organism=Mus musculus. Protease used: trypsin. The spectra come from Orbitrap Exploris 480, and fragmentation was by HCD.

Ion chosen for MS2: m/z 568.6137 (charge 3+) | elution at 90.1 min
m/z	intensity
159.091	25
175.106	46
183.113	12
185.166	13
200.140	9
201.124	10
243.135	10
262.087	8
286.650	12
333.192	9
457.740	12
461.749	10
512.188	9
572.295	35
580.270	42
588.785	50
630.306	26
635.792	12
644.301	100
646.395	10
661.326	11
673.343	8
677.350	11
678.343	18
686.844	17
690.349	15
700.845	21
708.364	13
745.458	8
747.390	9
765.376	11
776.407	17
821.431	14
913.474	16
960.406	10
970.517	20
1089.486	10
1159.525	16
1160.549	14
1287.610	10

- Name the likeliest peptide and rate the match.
  1. KAYWQVHMDQLEVG (prob. 0.99)

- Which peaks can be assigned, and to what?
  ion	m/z
imm(W)	159.091
y2	175.106
b2-NH3	183.113
b2	200.140
int(LE)	243.135
b9++	580.270
b10-NH3++	635.792
b10++	644.301
b5	677.350
b11++	700.845
b12++	765.376
b6	776.407
b7	913.474
b9	1159.525
b10	1287.610